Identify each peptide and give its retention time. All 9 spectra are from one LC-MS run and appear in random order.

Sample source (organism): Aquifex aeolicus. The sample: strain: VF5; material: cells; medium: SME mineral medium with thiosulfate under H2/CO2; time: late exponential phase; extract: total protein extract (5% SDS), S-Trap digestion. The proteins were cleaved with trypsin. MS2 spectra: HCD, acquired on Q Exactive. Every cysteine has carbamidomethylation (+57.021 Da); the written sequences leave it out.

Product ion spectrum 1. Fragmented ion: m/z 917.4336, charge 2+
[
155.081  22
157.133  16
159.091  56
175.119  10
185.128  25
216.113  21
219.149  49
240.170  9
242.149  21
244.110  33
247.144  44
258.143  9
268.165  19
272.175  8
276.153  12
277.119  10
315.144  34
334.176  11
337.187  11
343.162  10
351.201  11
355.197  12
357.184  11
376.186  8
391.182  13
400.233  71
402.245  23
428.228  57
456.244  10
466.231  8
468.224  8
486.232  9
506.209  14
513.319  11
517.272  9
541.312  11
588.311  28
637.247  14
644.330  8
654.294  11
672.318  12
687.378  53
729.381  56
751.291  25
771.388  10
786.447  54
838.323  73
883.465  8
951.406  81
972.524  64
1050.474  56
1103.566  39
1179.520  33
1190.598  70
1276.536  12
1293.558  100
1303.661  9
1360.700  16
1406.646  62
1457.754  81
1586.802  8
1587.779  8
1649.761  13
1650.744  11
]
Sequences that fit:
1. IAGWINEVLSNMDDEK (0.99)
Fragment assignments:
ion	m/z
y2 +EK	276.153
y3 +D	391.182
y4 +D	506.209
y5 +M	637.247
y6 +N	751.291
y7 +S	838.323
y8 +L	951.406
y9 +V	1050.474
y10 +E	1179.520
y11 +N	1293.558
y12 +I	1406.646
b2 +IA	185.128
b3 +G	242.149
b4 +W	428.228
b5 +I	541.312
b8 +NEV	883.465
y2-H2O	258.143
y11-NH3	1276.536
a2	157.133
a4	400.233
a5	513.319
int(GW-CO)	216.113
int(GW)	244.110
int(AGW)	315.144
int(NEV)	343.162
int(INEV)	456.244
imm. W	159.091
Looks chimeric with: VFEPGLSMWVVADNIR (2+, m/z 916.97): y1 175.119, b2 247.144, b3 376.186, y3 402.245, y4 517.272, y5 588.311, y6 687.378, y7 786.447, y8 972.524, y9 1103.566, y10 1190.598, y12 1360.700, y13 1457.754, y14 1586.802
Recorded at 140.4 min

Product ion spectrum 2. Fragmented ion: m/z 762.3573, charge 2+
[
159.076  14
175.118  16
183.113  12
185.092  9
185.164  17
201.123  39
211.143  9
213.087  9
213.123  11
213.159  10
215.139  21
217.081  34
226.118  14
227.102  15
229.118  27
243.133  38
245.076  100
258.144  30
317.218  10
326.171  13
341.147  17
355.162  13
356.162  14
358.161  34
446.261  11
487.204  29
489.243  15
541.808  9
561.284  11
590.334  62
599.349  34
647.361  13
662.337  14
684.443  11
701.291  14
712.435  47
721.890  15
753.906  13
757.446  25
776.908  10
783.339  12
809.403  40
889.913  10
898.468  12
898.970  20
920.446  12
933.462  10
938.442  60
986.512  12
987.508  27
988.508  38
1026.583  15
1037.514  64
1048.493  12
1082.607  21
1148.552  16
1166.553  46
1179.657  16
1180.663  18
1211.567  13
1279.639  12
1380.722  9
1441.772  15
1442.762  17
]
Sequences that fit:
1. DELEVEFTDEGIK (0.99)
Fragment assignments:
ion	m/z
y3 +GIK	317.218
y4 +E	446.261
y5 +D	561.284
y6 +T	662.337
y7 +F	809.403
y8 +E	938.442
y9 +V	1037.514
y10 +E	1166.553
y11 +L	1279.639
b2 +DE	245.076
b3 +L	358.161
b4 +E	487.204
y10-H2O	1148.552
a2	217.081
Recorded at 124.8 min

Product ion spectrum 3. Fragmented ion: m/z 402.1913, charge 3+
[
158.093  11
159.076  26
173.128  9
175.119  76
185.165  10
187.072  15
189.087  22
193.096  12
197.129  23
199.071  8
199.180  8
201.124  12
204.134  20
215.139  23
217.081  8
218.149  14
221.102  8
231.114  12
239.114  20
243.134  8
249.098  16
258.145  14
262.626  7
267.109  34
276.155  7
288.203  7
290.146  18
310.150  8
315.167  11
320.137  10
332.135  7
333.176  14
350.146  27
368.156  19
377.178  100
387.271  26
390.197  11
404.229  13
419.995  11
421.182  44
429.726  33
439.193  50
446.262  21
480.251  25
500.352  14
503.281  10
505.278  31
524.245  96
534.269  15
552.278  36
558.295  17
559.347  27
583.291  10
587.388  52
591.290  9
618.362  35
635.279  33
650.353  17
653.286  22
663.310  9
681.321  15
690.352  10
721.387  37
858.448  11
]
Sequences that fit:
1. EHTALEFSDR (0.99)
Fragment assignments:
ion	m/z
y1 +R	175.119
y2 +D	290.146
y3 +S	377.178
y4 +F	524.245
y4++	262.626
y5 +E	653.286
b2 +EH	267.109
b3 +T	368.156
b4 +A	439.193
b5 +L	552.278
b6 +E	681.321
y1-NH3	158.093
y5-H2O	635.279
b2-H2O	249.098
b3-H2O	350.146
b4-H2O	421.182
b5-H2O	534.269
b6-H2O	663.310
a2	239.114
int(LE-CO)	215.139
int(LE)	243.134
int(HTA)	310.150
Recorded at 51.8 min

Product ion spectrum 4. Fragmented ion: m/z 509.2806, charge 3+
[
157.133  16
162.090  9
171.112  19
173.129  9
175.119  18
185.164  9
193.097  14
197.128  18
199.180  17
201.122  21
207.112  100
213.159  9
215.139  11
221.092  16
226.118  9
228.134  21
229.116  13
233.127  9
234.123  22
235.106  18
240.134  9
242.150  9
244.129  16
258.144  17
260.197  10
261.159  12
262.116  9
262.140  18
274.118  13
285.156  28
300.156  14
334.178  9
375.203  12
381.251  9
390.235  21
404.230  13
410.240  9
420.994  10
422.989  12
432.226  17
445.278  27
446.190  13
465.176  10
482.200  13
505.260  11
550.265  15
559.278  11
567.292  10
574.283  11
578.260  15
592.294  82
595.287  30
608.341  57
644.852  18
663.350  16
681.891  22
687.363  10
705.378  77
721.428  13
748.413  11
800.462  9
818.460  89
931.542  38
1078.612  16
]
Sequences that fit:
1. YGLNFILLSDKDK (0.99)
Fragment assignments:
ion	m/z
y2 +DK	262.140
y3 +K	390.235
y4 +D	505.260
y5 +S	592.294
y6 +L	705.378
y7 +L	818.460
y8 +I	931.542
y9 +F	1078.612
y12++ +GLN	681.891
b2 +YG	221.092
b3 +L	334.178
b5 +NF	595.287
y2-H2O	244.129
y5-H2O	574.283
y6-H2O	687.363
b5-NH3	578.260
a2	193.097
a5	567.292
int(GL)	171.112
int(LS-CO)	173.129
int(LS)	201.122
int(LN)	228.134
int(FI)	261.159
int(GLN)	285.156
int(LNF)	375.203
int(GLNF)	432.226
int(SDKD)	446.190
Recorded at 126.2 min

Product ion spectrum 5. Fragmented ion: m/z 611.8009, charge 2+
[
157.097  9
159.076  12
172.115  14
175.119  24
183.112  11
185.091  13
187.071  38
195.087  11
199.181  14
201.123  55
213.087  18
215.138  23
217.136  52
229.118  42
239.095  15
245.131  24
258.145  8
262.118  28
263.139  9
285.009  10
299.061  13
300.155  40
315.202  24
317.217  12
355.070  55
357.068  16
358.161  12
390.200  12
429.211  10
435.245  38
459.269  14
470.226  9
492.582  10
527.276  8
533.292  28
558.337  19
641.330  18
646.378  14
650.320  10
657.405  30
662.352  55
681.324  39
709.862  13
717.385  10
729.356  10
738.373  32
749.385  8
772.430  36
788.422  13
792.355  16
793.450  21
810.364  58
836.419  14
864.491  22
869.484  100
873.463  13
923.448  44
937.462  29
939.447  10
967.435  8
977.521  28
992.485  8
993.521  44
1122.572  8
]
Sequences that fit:
1. DALLEGSFNEK (0.99)
Fragment assignments:
ion	m/z
y3 +NEK	390.200
y6 +GSF	681.324
y7 +E	810.364
y8 +L	923.448
b2 +DA	187.071
b3 +L	300.155
y2-H2O	258.145
y7-H2O	792.355
a2	159.076
Looks chimeric with: VEEAFISEGIK (2+, m/z 611.32): b2 229.118, y3 317.217, b3 358.161, y5 533.292, y6 646.378, y7 793.450, y9 993.521, y10 1122.572
Recorded at 90.9 min

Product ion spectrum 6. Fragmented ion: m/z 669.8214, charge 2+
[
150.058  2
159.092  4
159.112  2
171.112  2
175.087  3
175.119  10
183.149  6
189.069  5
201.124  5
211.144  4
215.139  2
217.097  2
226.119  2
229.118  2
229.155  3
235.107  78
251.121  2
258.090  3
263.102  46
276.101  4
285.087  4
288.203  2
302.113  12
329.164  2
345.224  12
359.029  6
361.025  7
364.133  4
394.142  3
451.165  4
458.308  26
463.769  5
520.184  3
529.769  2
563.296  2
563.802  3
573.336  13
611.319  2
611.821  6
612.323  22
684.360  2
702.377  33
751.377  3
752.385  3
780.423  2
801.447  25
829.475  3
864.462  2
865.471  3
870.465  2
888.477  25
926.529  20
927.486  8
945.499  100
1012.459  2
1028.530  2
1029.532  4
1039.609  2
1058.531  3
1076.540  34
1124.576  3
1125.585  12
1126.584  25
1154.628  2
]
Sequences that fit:
1. DFMGSVEDIGLR (0.99)
Fragment assignments:
ion	m/z
y1 +R	175.119
y2 +L	288.203
y3 +G	345.224
y4 +I	458.308
y5 +D	573.336
y6 +E	702.377
y7 +V	801.447
y8 +S	888.477
y9 +G	945.499
y10 +M	1076.540
b2 +DF	263.102
b3 +M	394.142
b4 +G	451.165
y6-H2O	684.360
y8-H2O	870.465
y9-H2O	927.486
y10-H2O	1058.531
y10-H2O++	529.769
b5-H2O	520.184
a2	235.107
int(IG)	171.112
int(MG)	189.069
int(VE-CO)	201.124
int(VE)	229.118
int(MGS-H2O)	258.090
int(MGS)	276.101
Recorded at 132.7 min

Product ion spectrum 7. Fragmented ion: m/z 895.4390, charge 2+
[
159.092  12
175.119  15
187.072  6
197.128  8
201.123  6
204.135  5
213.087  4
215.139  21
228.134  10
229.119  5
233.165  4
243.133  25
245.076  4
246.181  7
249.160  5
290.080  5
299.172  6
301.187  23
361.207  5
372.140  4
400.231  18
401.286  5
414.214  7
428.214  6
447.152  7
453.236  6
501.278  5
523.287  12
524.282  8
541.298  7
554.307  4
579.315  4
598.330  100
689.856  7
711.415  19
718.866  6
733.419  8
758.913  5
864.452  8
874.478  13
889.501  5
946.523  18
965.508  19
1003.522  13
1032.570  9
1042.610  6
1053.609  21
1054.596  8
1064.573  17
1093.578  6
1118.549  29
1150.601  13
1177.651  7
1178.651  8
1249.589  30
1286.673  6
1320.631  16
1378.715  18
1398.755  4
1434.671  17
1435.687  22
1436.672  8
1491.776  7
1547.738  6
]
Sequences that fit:
1. ELLNAMDEYIPTPQR (0.99)
Fragment assignments:
ion	m/z
y1 +R	175.119
y3 +PQ	400.231
y4 +T	501.278
y5 +P	598.330
y6 +I	711.415
y7 +Y	874.478
y8 +E	1003.522
y9 +D	1118.549
y10 +M	1249.589
y11 +A	1320.631
y12 +N	1434.671
b2 +EL	243.133
b5 +LNA	541.298
b4-NH3	453.236
b5-H2O	523.287
a2	215.139
int(LN)	228.134
int(DE)	245.076
int(LNA)	299.172
int(AMDE)	447.152
Recorded at 134.8 min

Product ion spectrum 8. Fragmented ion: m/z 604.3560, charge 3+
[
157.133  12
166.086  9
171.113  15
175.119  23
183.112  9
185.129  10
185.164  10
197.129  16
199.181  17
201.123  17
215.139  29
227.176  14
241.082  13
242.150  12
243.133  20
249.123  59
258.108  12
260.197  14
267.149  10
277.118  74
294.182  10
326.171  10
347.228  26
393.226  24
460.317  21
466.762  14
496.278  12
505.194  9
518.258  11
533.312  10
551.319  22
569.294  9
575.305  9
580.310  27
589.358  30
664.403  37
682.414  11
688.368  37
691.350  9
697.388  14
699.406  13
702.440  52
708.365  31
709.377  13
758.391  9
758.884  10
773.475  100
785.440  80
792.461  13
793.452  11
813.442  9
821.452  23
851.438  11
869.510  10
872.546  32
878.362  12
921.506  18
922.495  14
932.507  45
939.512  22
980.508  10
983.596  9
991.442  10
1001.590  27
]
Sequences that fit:
1. EIKPTLQEVALELSLK (0.99)
Fragment assignments:
ion	m/z
y2 +LK	260.197
y3 +S	347.228
y4 +L	460.317
y5 +E	589.358
y6 +L	702.440
y7 +A	773.475
y8 +V	872.546
y9 +E	1001.590
b2 +EI	243.133
b6	682.414
b8 +QE	939.512
b5-H2O	551.319
b6-H2O	664.403
b7-H2O	792.461
b7-NH3	793.452
b8-H2O	921.506
b8-NH3	922.495
a2	215.139
int(PTLQE)	569.294
Recorded at 132.0 min

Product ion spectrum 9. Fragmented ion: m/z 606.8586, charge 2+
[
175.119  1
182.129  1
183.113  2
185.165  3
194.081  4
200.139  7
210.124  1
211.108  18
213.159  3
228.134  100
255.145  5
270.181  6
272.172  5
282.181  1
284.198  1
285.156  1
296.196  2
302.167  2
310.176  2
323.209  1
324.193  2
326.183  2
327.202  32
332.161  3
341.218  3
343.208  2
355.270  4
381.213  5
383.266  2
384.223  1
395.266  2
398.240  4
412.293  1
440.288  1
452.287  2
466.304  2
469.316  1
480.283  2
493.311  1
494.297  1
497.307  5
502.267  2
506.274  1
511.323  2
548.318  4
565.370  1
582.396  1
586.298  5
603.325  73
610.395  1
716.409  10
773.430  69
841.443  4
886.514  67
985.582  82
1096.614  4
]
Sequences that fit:
1. VQVIGIPYAPR (0.99)
Fragment assignments:
ion	m/z
y1 +R	175.119
y2 +P	272.172
y3 +A	343.208
y4 +Y	506.274
y5 +P	603.325
y5++	302.167
y6 +I	716.409
y7 +G	773.430
y8 +I	886.514
y9 +V	985.582
b2 +VQ	228.134
b3 +V	327.202
b4 +I	440.288
b5 +G	497.307
b6 +I	610.395
y2-NH3	255.145
y3-NH3	326.183
y5-NH3	586.298
y10-NH3	1096.614
b2-H2O	210.124
b2-NH3	211.108
b3-NH3	310.176
b5-NH3	480.283
a2	200.139
a4	412.293
a5	469.316
a6	582.396
int(VI-CO)	185.165
int(VI)	213.159
int(VIG)	270.181
int(IGI)	284.198
int(PYA)	332.161
int(QVI)	341.218
int(VIGI)	383.266
int(QVIG)	398.240
Recorded at 110.3 min